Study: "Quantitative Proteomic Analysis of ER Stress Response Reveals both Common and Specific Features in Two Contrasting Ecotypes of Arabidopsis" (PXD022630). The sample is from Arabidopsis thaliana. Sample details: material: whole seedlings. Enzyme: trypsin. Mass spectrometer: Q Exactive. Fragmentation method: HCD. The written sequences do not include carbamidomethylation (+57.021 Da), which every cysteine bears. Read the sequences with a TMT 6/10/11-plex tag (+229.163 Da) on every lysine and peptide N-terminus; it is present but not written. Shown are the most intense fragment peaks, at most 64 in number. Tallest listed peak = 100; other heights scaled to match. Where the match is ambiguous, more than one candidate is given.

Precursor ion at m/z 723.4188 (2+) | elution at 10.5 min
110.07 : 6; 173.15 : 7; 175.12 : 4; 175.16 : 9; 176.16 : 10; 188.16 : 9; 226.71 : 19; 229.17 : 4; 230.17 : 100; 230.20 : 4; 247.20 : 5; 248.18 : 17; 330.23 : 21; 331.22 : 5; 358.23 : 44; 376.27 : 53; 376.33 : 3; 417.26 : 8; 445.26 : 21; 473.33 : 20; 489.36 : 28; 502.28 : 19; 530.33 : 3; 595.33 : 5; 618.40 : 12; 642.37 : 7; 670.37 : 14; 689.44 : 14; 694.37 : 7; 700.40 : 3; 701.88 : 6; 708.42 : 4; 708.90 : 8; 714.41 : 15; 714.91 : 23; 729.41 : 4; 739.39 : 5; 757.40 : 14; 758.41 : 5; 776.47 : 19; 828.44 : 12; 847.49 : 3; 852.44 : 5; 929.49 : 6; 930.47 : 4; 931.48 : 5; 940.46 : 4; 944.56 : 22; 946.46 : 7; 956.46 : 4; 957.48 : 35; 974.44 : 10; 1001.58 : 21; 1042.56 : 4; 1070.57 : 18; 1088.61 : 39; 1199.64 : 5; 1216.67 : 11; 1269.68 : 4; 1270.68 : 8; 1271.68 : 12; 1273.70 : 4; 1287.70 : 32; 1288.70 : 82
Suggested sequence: QSGPASAEIK
Match confidence: confident, 99%
Modifications: only the fixed ones
Molecular formula: C57[13C]8H110N14[15N]2O20
Error: -4.2 ppm
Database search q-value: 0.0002
Observed mass: 1444.823 Da
Explained peaks:
ion	m/z
intact tag	230.17
a1	330.23
b1	358.23
y1	376.27
a2	417.26
b2	445.26
y2	489.36
b3	502.28
y3	618.40
a5	642.37
b5	670.37
y4	689.44
precursor-H2O 2+	714.41
precursor-NH3 2+	714.91
a6	729.41
b6-H2O	739.39
b6	757.40
b6 isotope	758.41
y5	776.47
b7	828.44
a8	929.49
b8-NH3	940.46
y7	944.56
b8	957.48
y8	1001.58
a9	1042.56
b9	1070.57
y9	1088.61